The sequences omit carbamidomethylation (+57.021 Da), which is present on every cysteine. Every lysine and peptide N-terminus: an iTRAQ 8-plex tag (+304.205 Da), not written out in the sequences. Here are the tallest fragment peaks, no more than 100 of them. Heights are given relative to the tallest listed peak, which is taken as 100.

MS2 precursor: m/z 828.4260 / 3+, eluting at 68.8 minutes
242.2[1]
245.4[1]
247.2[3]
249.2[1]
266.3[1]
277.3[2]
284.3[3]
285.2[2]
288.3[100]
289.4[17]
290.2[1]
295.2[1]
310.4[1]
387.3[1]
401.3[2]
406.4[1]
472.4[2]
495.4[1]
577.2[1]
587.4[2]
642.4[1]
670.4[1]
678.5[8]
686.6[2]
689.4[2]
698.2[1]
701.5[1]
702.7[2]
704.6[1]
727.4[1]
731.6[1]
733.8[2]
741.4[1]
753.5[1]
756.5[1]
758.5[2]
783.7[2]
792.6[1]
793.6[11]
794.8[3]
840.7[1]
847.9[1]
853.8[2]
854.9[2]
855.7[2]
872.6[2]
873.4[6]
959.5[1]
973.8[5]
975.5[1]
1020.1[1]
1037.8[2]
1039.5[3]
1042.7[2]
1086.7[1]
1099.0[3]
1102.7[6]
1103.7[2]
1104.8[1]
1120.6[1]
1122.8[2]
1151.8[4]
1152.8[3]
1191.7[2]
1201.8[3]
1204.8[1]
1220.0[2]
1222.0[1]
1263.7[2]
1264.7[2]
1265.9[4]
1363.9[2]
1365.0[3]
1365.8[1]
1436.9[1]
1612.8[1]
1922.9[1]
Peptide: MLLDPM[Dioxidation]GGIVM[Oxidation]TNDGNAILR (0.50); else M[Dioxidation]LLDPMGGIVM[Oxidation]TNDGNAILR (0.25); else M[Oxidation]LLDPM[Dioxidation]GGIVMTNDGNAILR (0.10); else something else (0.15)
Too few site-determining ions to place the modification firmly.
Protein match: T-complex protein 1 subunit gamma (Cct3, Q6P502); Position in protein: 49-68
Annotation (best match):
  288.3 y2
  1102.7 y10-18
  973.8 y9
  1151.8 b8
  1152.8 b8 13C
  1099.0 b18^2+
  1201.8 y11-18
  1220.0 y11
  401.3 y3
  758.5 y7
  686.6 y13-18^2+
  1103.7 y10-18 13C

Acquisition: The sample under study is from Rattus rattus. Sample conditions: material: INS-1E insulinoma cells; strain: INS-1E. Peptides were generated by digestion with trypsin. Fragmentation by CID; spectra measured on LTQ Orbitrap Velos. Fragments were measured at unit resolution, so match them within 0.5 m/z.